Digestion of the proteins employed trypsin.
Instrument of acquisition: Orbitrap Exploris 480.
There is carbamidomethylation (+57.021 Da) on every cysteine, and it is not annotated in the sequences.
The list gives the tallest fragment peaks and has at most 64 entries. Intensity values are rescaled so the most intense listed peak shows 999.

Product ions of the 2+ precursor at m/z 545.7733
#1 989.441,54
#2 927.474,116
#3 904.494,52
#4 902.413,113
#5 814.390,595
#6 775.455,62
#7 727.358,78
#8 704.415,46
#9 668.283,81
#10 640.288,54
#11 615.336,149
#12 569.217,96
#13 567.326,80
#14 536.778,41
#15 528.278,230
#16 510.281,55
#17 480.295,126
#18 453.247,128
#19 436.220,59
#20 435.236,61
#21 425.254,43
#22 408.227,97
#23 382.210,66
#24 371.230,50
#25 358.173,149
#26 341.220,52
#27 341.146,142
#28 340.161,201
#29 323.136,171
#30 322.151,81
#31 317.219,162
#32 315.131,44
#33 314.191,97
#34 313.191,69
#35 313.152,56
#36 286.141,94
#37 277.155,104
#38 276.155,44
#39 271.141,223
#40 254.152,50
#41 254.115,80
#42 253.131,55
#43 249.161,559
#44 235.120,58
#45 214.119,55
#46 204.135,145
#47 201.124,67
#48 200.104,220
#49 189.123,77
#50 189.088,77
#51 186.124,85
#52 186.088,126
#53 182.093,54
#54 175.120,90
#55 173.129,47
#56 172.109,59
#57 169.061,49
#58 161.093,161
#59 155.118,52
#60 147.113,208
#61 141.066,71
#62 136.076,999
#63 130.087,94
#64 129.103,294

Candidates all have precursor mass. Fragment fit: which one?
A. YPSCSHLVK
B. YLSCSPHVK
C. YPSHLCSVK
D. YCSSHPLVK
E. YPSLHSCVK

Answer: B

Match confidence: secure, 99%
Peak identities:
* 129.10 = y(1)-H2O
* 130.09 = y(1)-NH3
* 136.08 = Imm-Y
* 147.11 = y(1)
* 249.16 = a(2)
* 277.16 = b(2)
* 322.15 = int(SPH)
* 480.30 = y(4)
* 567.33 = y(5)
* 727.36 = y(6)
* 814.39 = y(7)
* 927.47 = y(8)